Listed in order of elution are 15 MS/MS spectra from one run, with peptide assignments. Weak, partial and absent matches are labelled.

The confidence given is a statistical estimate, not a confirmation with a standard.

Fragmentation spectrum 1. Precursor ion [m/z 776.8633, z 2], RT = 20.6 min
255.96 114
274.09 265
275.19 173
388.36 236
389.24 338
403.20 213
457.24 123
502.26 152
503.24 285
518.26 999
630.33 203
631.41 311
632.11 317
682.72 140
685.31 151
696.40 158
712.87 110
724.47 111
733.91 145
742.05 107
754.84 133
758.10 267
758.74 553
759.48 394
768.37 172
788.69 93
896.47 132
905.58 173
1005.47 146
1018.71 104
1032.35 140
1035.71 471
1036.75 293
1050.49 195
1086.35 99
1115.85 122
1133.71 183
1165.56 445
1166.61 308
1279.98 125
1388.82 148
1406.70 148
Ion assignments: 388.36 [y3], 503.24 [y4], 1035.71 [y9], 274.09 [b2], 403.20 [b3], 518.26 [b4], 1050.49 [b9], 1165.56 [b10], 1406.70 [b12], 1133.71 [y10-NH3], 255.96 [b2-H2O], 1032.35 [b9-H2O], 631.41 [b5-H2O or y11-H2O++], 759.48 [b6-H2O or y7-NH3], 1036.75 [y9 isotope], 1166.61 [b10 isotope]
Shortlist: {"[Carbamidomethyl]-SEEDMKGSEDLKK": "70%", "something unlisted": "30%"}

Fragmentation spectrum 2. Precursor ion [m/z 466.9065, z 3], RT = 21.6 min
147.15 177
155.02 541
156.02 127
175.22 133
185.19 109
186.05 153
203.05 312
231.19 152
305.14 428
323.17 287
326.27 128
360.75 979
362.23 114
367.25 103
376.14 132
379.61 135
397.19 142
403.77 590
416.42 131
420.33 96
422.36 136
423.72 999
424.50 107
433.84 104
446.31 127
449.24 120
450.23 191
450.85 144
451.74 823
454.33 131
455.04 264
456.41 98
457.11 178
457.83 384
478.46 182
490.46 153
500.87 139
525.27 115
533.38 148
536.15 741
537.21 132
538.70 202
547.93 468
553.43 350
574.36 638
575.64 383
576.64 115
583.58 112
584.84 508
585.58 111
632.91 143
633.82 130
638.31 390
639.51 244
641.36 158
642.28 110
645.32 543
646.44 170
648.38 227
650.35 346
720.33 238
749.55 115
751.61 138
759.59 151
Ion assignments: 147.15 [y1], 305.14 [y3], 420.33 [y4], 533.38 [y5], 648.38 [y6], 749.55 [y7], 423.72 [y8++], 584.84 [y10++], 231.19 [b2], 553.43 [b4], 376.14 [b6++], 433.84 [b7++], 490.46 [b8++], 547.93 [b9++], 583.58 [b10++], 203.05 [a2], 650.35 [b5 or y11++]
Shortlist: {"VMK[Carbamidomethyl]HPTDLDASK": "35%", "VMKH[Carbamidomethyl]PTDLDASK": "25%", "[Carbamidomethyl]-VMKHPTDLDASK": "10%", "something unlisted": "30%"}

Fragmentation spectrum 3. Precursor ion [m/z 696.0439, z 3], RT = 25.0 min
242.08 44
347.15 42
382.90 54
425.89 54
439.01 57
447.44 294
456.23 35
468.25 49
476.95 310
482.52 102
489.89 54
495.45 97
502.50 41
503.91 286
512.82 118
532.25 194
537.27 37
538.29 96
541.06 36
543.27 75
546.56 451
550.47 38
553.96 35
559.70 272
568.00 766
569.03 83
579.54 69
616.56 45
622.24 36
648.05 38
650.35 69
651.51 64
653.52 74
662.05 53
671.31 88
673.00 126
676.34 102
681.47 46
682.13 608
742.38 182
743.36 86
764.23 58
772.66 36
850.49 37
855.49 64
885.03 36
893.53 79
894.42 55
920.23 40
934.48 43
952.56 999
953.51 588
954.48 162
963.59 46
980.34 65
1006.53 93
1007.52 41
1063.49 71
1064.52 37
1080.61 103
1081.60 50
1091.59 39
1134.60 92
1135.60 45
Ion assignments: 456.23 [y4], 543.27 [y5], 671.31 [y6], 742.38 [y7], 855.49 [y8], 952.56 [y9], 476.95 [y9++], 1080.61 [y10], 662.05 [y12++], 347.15 [b6++], 893.53 [b8], 447.44 [b8++], 1006.53 [b9], 503.91 [b9++], 1134.60 [b10], 568.00 [b10++], 616.56 [b11++], 673.00 [b12++], 772.66 [b14++], 934.48 [y9-H2O], 676.34 [b6-NH3], 532.25 [y10-NH3++ or y10-H2O++], 743.36 [y7 isotope], 894.42 [b8 isotope], 953.51 [y9 isotope], 1007.52 [b9 isotope], 1081.60 [y10 isotope], 1135.60 [b10 isotope]
Shortlist: {"[Carbamyl]-KKGQHAAEIQPLAQSHATK": "65%", "K[Carbamyl]KGQHAAEIQPLAQSHATK": "15%", "KK[Carbamyl]GQHAAEIQPLAQSHATK": "5%", "something unlisted": "15%"}
Protein: Myoglobin (Mb, P04247) | Protein positions: 79-97 | Organism: Mus musculus

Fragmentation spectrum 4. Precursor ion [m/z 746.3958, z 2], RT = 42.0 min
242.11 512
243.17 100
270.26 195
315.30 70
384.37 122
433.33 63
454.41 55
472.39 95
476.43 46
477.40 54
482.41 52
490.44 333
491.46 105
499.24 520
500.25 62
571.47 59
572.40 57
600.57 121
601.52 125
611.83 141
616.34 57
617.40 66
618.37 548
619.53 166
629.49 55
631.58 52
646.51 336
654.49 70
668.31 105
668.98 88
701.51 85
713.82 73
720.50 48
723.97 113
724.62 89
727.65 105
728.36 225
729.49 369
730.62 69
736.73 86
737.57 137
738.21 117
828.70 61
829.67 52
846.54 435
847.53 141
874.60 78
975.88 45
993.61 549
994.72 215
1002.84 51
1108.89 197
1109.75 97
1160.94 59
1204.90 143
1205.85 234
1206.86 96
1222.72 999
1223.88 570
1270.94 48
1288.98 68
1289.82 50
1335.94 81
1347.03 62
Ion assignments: 433.33 [y4], 490.44 [y5], 618.37 [y6], 846.54 [y8], 993.61 [y9], 1108.89 [y10], 1222.72 [y11], 611.83 [y11++], 1335.94 [y12], 668.31 [y12++], 270.26 [b2], 384.37 [b3], 499.24 [b4], 646.51 [b5], 874.60 [b7], 1002.84 [b8], 1288.98 [b11], 315.30 [y3-NH3], 472.39 [y5-H2O], 600.57 [y6-H2O], 601.52 [y6-NH3], 828.70 [y8-H2O], 482.41 [b4-NH3], 629.49 [b5-NH3], 727.65 [b6-H2O], 728.36 [b6-NH3], 242.11 [a2], 737.57 [p-H2O++], 491.46 [y5 isotope], 500.25 [b4 isotope], 619.53 [y6 isotope], 847.53 [y8 isotope], 994.72 [y9 isotope], 1109.75 [y10 isotope], 1223.88 [y11 isotope], 1289.82 [b11 isotope]
Shortlist: {"[Carbamidomethyl]-VINDFVEKGTQGK": "80%", "something unlisted": "20%"}

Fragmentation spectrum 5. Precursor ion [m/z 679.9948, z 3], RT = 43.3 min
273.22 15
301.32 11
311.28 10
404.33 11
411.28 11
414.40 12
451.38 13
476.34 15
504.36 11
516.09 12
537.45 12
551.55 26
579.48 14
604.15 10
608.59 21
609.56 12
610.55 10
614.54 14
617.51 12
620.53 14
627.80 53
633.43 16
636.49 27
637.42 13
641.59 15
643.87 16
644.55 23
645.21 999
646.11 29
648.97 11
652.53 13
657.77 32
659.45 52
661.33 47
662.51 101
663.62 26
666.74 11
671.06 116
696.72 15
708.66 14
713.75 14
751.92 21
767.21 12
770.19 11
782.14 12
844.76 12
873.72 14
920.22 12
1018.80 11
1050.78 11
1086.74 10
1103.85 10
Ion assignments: 671.06 [y7]
Shortlist: {"DVYQGSEVEC[Carbamidomethyl]TVGSLLPGK": "35%", "FTSAVK[Carbamidomethyl]LSEGGPGSGMENGR": "5%", "[Carbamidomethyl]-FTSAVKLSEGGPGSGMENGR": "5%", "something unlisted": "55%"}

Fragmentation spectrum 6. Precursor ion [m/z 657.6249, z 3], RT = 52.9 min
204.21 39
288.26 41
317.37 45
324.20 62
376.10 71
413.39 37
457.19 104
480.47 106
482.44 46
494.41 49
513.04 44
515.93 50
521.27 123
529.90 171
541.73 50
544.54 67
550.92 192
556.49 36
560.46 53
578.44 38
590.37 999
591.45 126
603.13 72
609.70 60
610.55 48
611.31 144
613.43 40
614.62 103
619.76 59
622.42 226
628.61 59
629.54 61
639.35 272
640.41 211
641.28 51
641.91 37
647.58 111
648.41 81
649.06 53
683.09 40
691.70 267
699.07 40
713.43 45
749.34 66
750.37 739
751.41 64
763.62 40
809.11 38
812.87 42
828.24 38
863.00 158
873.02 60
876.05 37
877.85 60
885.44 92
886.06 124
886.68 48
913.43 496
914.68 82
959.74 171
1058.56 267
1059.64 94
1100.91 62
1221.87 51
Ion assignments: 590.37 [y5], 750.37 [y6], 913.43 [y7], 457.19 [y7++], 863.00 [y13++], 480.47 [b7++], 1058.56 [b8], 529.90 [b8++], 611.31 [b9++], 691.70 [b10++], 591.45 [y5 isotope], 751.41 [y6 isotope], 1059.64 [b8 isotope]
Shortlist: {"FVFH[Carbamidomethyl]NEQVYC[Carbamidomethyl]PDC[Carbamidomethyl]AK": "20%", "FVFHNE[Carbamidomethyl]QVYC[Carbamidomethyl]PDC[Carbamidomethyl]AK": "15%", "something unlisted": "65%"}

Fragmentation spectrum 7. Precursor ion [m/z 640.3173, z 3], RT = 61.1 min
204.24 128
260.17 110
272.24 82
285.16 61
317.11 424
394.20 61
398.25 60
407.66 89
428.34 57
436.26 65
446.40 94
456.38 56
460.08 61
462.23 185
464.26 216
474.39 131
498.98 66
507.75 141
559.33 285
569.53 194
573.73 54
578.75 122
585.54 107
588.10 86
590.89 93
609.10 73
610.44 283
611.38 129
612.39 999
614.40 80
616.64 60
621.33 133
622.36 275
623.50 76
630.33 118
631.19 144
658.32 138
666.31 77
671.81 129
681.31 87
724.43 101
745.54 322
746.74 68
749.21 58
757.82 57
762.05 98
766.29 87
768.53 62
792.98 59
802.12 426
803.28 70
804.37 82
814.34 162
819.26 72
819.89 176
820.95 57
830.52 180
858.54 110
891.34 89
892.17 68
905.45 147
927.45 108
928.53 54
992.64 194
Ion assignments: none
Shortlist: unknown

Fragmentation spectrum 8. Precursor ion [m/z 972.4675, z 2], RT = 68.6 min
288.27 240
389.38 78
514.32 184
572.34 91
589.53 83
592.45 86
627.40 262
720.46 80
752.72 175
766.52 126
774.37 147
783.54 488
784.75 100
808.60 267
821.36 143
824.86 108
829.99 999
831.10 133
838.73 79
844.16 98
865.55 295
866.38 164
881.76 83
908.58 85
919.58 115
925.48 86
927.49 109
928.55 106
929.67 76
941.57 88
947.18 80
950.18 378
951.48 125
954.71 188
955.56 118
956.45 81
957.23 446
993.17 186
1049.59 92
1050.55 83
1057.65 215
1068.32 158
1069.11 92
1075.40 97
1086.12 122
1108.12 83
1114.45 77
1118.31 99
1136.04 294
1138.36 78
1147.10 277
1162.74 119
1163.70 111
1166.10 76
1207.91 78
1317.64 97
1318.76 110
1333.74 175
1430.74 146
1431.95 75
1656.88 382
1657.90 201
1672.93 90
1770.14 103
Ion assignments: 288.27 [y2], 514.32 [y4], 627.40 [y5], 783.54 [y6], 720.46 [b6], 1317.64 [b10], 1430.74 [b11], 1656.88 [b13], 766.52 [y6-NH3], 1657.90 [b13 isotope]
Shortlist: {"[Carbamidomethyl]-GYNAQEYYDRIPELR": "30%", "GYNAQE[Carbamidomethyl]YYDRIPELR": "5%", "something unlisted": "65%"}

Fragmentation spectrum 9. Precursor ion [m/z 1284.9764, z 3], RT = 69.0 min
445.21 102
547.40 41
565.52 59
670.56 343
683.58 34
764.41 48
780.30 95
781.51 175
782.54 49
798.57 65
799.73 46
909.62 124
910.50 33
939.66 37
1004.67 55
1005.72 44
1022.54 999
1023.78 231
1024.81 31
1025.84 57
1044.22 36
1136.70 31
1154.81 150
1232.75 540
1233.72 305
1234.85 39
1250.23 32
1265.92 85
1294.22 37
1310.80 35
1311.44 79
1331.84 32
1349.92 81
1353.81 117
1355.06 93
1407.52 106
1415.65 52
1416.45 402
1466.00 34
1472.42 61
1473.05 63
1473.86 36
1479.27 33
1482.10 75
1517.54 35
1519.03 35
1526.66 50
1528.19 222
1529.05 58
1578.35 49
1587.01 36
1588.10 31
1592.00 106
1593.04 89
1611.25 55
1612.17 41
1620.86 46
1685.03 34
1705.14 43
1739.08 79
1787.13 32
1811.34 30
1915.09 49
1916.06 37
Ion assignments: 445.21 [y4], 670.56 [y6], 798.57 [y7], 1154.81 [y10], 1353.81 [y12], 1482.10 [y13], 1739.08 [y15], 1310.80 [y23++], 1472.42 [y26++], 909.62 [b9], 1232.75 [b12], 1587.01 [b15], 1915.09 [b18], 1250.23 [b23++], 1349.92 [b25++], 1528.19 [b28++], 1592.00 [b29++], 781.51 [y7-NH3], 1265.92 [y11-NH3], 1004.67 [b10-H2O], 1519.03 [b28-H2O++], 782.54 [y7-NH3 isotope], 910.50 [b9 isotope], 1233.72 [b12 isotope], 1588.10 [b15 isotope], 1916.06 [b18 isotope]
Shortlist: {"KGSPDQPQALPLPEQAQEQAQEQAQEQVQPKPLES as its M+1 isotope": "55%", "KGSPDQPQ[Deamidated]ALPLPEQAQEQAQEQAQEQVQPKPLES": "10%", "KGSPDQPQALPLPEQAQ[Deamidated]EQAQEQAQEQVQPKPLES": "5%", "KGSPDQPQALPLPEQ[Deamidated]AQEQAQEQAQEQVQPKPLES": "5%", "something unlisted": "25%"}

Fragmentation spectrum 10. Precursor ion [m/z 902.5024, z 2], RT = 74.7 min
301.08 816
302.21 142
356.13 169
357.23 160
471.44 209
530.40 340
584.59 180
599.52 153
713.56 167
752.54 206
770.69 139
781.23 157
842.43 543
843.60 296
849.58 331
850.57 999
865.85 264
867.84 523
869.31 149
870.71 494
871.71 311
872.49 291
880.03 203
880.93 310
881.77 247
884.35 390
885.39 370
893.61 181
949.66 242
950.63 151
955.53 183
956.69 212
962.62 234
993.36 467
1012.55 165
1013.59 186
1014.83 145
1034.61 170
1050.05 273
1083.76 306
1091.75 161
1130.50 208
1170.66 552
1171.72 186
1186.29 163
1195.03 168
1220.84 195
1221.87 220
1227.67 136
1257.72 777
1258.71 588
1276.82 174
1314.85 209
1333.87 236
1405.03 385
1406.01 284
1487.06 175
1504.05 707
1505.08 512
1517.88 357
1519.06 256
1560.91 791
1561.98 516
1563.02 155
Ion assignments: 471.44 [y4], 584.59 [y5], 713.56 [y6], 842.43 [y7], 955.53 [y8], 1083.76 [y9], 1170.66 [y10], 1257.72 [y11], 1405.03 [y12], 1517.88 [y13], 849.58 [b7], 962.62 [b8], 1091.75 [b9], 1220.84 [b10], 1333.87 [b11], 1560.91 [b13], 781.23 [b13++], 530.40 [b4-NH3], 893.61 [p-H2O++], 843.60 [y7 isotope], 1171.72 [y10 isotope], 1258.71 [y11 isotope], 1406.01 [y12 isotope], 1519.06 [y13 isotope], 1561.98 [b13 isotope]
Shortlist: {"K[Carbamidomethyl]TLFSSQIEELNLPK": "40%", "[Carbamidomethyl]-KTLFSSQIEELNLPK": "30%", "something unlisted": "30%"}

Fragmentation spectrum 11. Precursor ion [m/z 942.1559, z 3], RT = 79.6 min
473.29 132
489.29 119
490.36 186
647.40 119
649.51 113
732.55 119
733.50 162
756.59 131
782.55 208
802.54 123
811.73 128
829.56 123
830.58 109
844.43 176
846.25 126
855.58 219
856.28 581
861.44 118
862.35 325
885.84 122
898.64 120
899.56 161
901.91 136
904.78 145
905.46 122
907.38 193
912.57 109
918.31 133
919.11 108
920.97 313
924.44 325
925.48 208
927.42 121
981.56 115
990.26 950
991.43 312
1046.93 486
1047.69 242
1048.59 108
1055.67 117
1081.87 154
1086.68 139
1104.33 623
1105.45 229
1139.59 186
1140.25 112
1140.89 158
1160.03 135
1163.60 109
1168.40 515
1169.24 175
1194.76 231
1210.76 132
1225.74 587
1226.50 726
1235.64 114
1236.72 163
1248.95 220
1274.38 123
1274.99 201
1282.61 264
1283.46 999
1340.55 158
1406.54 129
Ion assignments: 782.55 [y7], 862.35 [y15++], 990.26 [y18++], 1046.93 [y19++], 1104.33 [y20++], 1140.25 [y21++], 1168.40 [y22++], 1225.74 [y23++], 1282.61 [y24++], 489.29 [b4], 811.73 [y14++ or y23-H2O+++]
Shortlist: {"IFNNGADLSGITEENAPLK[Carboxymethyl]LSQAVHK": "35%", "something unlisted": "65%"}

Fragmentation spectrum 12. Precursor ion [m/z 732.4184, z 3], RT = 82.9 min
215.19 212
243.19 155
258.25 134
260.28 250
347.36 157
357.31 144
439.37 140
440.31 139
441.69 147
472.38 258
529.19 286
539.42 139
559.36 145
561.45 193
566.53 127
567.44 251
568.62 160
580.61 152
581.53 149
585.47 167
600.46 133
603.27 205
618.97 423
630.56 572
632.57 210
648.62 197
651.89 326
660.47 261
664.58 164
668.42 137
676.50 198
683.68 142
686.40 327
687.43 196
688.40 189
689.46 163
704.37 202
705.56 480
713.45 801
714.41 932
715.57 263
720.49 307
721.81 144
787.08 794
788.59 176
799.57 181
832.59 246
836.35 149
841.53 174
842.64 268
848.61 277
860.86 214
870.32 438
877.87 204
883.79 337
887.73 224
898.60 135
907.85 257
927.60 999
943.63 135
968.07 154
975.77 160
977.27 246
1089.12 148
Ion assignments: none
Shortlist: no confident match

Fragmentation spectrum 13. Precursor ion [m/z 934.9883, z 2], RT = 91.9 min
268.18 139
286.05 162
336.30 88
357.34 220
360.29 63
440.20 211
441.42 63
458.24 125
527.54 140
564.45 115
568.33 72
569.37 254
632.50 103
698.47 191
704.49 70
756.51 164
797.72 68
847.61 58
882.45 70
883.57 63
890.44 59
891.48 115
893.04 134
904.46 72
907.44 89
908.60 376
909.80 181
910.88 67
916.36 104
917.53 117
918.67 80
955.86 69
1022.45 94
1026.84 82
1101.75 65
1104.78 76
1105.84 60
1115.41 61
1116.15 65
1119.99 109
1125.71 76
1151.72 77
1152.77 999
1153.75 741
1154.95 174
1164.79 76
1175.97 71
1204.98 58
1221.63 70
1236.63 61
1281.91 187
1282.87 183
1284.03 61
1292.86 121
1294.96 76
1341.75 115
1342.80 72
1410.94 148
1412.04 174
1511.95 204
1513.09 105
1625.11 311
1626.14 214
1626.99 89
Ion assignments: 357.34 [y3], 527.54 [y5], 908.60 [y8], 1152.77 [y10], 1281.91 [y11], 1410.94 [y12], 1511.95 [y13], 756.51 [y13++], 1342.80 [b12], 632.50 [y11-H2O++], 909.80 [y8 isotope], 1153.75 [y10 isotope], 1282.87 [y11 isotope], 1513.09 [y13 isotope]
Shortlist: {"[Carbamyl]-ATAATEEPFPFHGLLPK": "70%", "something unlisted": "30%"}

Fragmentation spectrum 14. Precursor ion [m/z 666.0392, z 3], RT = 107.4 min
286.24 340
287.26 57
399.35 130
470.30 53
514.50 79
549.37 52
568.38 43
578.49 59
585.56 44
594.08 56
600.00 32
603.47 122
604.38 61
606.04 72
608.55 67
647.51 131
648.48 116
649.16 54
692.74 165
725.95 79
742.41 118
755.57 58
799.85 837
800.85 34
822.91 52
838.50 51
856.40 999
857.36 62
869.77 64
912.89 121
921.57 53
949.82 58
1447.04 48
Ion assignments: 578.49 [y10++], 692.74 [y12++], 742.41 [y13++], 799.85 [y14++], 856.40 [y15++], 912.89 [y16++], 286.24 [b3], 399.35 [b4], 514.50 [b5], 725.95 [b14++], 568.38 [b11-H2O++], 585.56 [a6]
Shortlist: {"DGLLDVVEALQSPLVDK[Carbamidomethyl]K": "20%", "DGLLDVVE[Carbamidomethyl]ALQSPLVDKK": "10%", "DGLLDVVEALQSPLVD[Carbamidomethyl]KK": "5%", "something unlisted": "65%"}

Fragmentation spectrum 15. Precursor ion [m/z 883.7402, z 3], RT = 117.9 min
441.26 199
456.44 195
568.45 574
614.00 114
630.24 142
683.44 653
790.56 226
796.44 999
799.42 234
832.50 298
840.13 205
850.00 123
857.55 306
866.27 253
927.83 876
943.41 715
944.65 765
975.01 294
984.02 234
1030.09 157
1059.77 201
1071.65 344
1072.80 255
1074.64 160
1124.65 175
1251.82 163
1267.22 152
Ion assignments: 568.45 [y4], 683.44 [y5], 796.44 [y6], 943.41 [y7], 1071.65 [y8], 799.42 [b7], 927.83 [b16++], 984.02 [b17++], 1124.65 [y9-H2O], 975.01 [b17-H2O++], 1072.80 [y8 isotope]
Shortlist: {"ATAEQLK[Carbamidomethyl]TVMDDFAQFLDTC[Carbamidomethyl]C[Carbamidomethyl]K": "15%", "[Carbamidomethyl]-ATAEQLKTVMDDFAQFLDTC[Carbamidomethyl]C[Carbamidomethyl]K": "10%", "something unlisted": "75%"}

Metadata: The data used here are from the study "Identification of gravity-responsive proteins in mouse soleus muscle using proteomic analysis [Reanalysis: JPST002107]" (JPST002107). The sample under study is from Mus musculus. The sample was digested using trypsin. Spectra were acquired by CID fragmentation; the instrument was LTQ Orbitrap Elite. Low-resolution MS/MS; allow 0.5 m/z on fragment masses.